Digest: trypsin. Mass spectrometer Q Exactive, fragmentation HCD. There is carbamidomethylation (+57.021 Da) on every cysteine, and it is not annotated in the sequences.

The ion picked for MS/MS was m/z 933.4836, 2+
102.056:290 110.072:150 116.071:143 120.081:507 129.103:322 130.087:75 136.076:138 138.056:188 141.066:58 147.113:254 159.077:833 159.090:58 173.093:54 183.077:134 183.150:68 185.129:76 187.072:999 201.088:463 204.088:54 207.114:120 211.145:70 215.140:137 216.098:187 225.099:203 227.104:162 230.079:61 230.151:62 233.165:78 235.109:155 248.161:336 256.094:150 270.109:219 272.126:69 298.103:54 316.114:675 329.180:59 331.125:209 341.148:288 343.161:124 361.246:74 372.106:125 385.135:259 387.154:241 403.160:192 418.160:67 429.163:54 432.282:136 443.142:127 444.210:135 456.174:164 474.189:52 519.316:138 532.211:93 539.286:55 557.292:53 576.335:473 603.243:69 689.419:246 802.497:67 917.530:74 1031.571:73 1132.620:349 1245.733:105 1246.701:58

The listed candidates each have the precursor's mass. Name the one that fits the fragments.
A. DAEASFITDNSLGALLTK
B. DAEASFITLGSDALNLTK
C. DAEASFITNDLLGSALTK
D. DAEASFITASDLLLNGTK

Candidate C, DAEASFITNDLLGSALTK. Match counts for b and y ions: 10 for A, 9 for B, 14 for C and 8 for D.

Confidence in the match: probable
Fragment assignments: b(2) 187.072; a(2) 159.077; b(3) 316.114; imm. F 120.081; y(6) 576.335; int. AE 201.088; y(11) 1132.620; y(2) 248.161; y(1)-H2O 129.103; imm. E 102.056; y(1) 147.113; y(7) 689.419; b(4) 387.154; int. TND 331.125; int. TN 216.098; b(5)-H2O 456.174; int. SF 235.109; y(5) 519.316; int. IT 215.140; y(4) 432.282; int. ITND 444.210; int. AE-H2O 183.077; int. NDL 343.161; int. SF-CO 207.114; int. AL 185.129; y(1)-NH3 130.087; y(9) 917.530; y(3) 361.246; y(10) 1031.571; int. AEA 272.126; b(6)-H2O 603.243; y(8) 802.497; y(2)-H2O 230.151; int. ND 230.079; int. ITN 329.180; int. AE-CO 173.093; b(3)-H2O 298.103